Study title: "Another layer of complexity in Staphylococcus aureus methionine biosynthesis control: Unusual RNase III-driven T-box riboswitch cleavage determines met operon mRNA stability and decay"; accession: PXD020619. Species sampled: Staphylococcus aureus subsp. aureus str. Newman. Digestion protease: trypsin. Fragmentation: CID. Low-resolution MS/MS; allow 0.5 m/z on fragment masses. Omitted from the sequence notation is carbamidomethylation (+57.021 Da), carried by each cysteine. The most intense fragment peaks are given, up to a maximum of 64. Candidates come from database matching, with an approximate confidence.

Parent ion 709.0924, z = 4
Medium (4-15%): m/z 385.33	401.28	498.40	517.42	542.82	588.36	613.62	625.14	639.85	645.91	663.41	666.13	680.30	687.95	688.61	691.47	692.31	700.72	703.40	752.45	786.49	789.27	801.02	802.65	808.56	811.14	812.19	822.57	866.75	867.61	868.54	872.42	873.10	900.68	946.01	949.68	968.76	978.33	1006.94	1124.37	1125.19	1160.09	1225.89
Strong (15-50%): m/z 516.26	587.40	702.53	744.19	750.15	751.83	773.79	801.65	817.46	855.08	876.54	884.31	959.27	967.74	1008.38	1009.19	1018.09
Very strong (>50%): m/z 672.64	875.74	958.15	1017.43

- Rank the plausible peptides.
  ETHTSFLGAGVYDHYAPSVVDAMISR[Label:13C(6)15N(4)]
Confidence in the match: 0.99

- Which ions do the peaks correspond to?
  - 385.33: y3
- 401.28: y7 2+
- 498.40: y4-H2O
- 516.26: y4
- 517.42: y4 13C
- 542.82: y10 2+
- 587.40: y5
- 588.36: y5 13C
- 702.53: y6
- 773.79: b22 3+
- 789.27: y22 3+
- 801.65: y7
- 802.65: y7 13C
- 817.46: b23 3+
- 855.08: b24 3+
- 875.74: b16 2+
- 900.68: y8
- 967.74: b18 2+
- 1008.38: b19-H2O 2+
- 1017.43: b19 2+
- 1124.37: b21 2+